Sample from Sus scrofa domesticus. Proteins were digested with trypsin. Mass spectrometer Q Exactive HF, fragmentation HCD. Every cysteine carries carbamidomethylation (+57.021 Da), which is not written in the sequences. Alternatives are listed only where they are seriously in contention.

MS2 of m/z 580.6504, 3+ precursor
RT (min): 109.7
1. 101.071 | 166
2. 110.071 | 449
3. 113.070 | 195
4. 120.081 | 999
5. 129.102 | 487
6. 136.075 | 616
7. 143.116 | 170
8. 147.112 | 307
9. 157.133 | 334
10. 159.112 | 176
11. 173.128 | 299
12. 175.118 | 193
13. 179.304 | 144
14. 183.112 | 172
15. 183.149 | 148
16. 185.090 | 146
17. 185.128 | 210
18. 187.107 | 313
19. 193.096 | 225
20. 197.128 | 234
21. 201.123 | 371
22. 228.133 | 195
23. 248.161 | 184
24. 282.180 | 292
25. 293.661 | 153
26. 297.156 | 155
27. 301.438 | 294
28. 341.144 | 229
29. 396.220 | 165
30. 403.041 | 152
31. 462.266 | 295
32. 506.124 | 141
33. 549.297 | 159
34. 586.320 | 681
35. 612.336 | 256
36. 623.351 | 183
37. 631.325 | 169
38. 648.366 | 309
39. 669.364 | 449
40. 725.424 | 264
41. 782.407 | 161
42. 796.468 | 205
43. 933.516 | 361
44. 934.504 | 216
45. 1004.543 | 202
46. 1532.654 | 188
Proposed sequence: APLNVQFSSPLPGDAVK
Certainty: fairly high
PTMs: none | Error: +2.3 ppm | Matched intensity: 33% | Backbone bonds with an ion: 7 of 16 | Observed mass: 1738.929 Da | Stretches of unproven order: A1-L3, V5-Q6, F7-S9, P10-L11, P12-D14, A15-V16
Assignments:
101.071,Q immonium
120.081,F immonium
129.102,y1-H2O+
147.112,y1+
159.112,y3++
282.180,b3+
293.661,y6++
341.144,int PGDA
396.220,b4+
586.320,y6+
623.351,b6+
796.468,y8+